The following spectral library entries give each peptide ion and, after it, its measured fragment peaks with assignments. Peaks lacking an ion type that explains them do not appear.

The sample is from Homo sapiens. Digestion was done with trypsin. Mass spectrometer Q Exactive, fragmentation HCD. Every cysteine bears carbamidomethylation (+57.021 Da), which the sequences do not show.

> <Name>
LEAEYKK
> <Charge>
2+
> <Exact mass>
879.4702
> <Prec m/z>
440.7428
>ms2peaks
102.0552 ... 262 E immonium
129.1021 ... 999 y(1)-H2O
130.0862 ... 232 y(1)-NH3
136.0756 ... 121 Y immonium
147.1127 ... 343 y(1)
215.1390 ... 531 a(2)
243.1337 ... 273 b(2)
257.1963 ... 44 y(2)-H2O
275.2076 ... 147 y(2)
330.1284 ... 68 EAE internal
375.1945 ... 94 y(6)-H2O++
438.2707 ... 170 y(3)
567.3134 ... 60 y(4)
638.3499 ... 758 y(5)
749.3817 ... 161 y(6)-H2O
767.3912 ... 460 y(6)
$$$$
Posterior probability: 99%

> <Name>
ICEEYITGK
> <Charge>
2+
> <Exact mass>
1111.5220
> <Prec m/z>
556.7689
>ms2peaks
102.0552 ... 122 E immonium
129.1021 ... 917 y(1)-H2O
130.0861 ... 167 y(1)-NH3
133.0428 ... 234 C(cam) immonium
136.0755 ... 233 Y immonium
147.1126 ... 455 y(1)
204.1342 ... 416 y(2)
246.1270 ... 217 a(2)
274.1218 ... 314 b(2)
305.1815 ... 955 y(3)
418.2654 ... 341 y(4)
419.1224 ... 420 CEE internal
422.1550 ... 264 EEY internal
491.2175 ... 119 y(8)-H2O++
500.2252 ... 194 y(8)++
581.3283 ... 380 y(5)
582.1857 ... 335 CEEY internal
695.2686 ... 100 b(5)
710.3706 ... 447 y(6)
821.4021 ... 202 y(7)-H2O
839.4129 ... 916 y(7)
999.4432 ... 999 y(8)
$$$$
Posterior probability: 99%

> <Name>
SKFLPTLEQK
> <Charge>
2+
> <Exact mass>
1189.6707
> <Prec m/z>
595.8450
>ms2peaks
101.0711 ... 64 Q immonium
102.0551 ... 124 E immonium
120.0808 ... 161 F immonium
129.1021 ... 999 y(1)-H2O
130.0862 ... 116 y(1)-NH3
147.1125 ... 169 y(1)
198.1236 ... 78 b(2)-H2O
199.1077 ... 72 b(2)-NH3
216.1342 ... 178 b(2)
258.1449 ... 55 y(2)-NH3
275.1718 ... 56 y(2)
345.1923 ... 88 b(3)-H2O
363.2019 ... 111 b(3)
441.2354 ... 55 PTLE internal
476.2856 ... 103 b(4)
697.3881 ... 53 y(6)-H2O
715.3967 ... 553 y(6)
828.4813 ... 164 y(7)
975.5498 ... 258 y(8)
$$$$
Posterior probability: 99%

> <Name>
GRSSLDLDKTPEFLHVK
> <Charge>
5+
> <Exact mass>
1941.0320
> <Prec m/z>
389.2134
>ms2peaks
102.0552 ... 84 E immonium
110.0714 ... 254 H immonium
120.0808 ... 399 F immonium
129.1021 ... 728 y(1)-H2O
130.0861 ... 170 y(1)-NH3
147.1127 ... 287 y(1)
183.1126 ... 102 SL-H2O internal
192.1230 ... 41 y(3)++
197.1033 ... 211 b(2)-NH3
199.1073 ... 71 TP internal
201.1233 ... 999 SL internal
209.0917 ... 66 PE-H2O internal
209.1396 ... 78 HV-CO internal
214.1290 ... 140 b(2)
227.1024 ... 96 PE internal
229.1187 ... 145 LD internal
237.1340 ... 102 HV internal
244.1290 ... 288 DK internal
246.1811 ... 310 y(2)
251.1494 ... 91 LH internal
301.1613 ... 80 b(3)
322.1996 ... 64 y(5)++
345.1762 ... 205 DKT internal
350.2190 ... 36 LHV internal
370.1831 ... 169 b(4)-H2O
374.1703 ... 41 PEF internal
383.2396 ... 261 y(3)
398.2189 ... 149 FLH internal
435.2475 ... 117 y(7)++
472.2399 ... 66 DLDK internal
473.2812 ... 160 a(5)
485.7715 ... 71 y(8)++
496.3234 ... 226 y(4)
501.2773 ... 229 b(5)
607.3331 ... 107 y(10)++
616.3049 ... 198 b(6)
624.3116 ... 131 PEFLH internal
643.3917 ... 298 y(5)
723.3837 ... 76 PEFLHV internal
754.4199 ... 87 y(6)-H2O
772.4328 ... 108 y(6)
869.4869 ... 545 y(7)
970.5286 ... 135 y(8)
$$$$
Posterior probability: 99%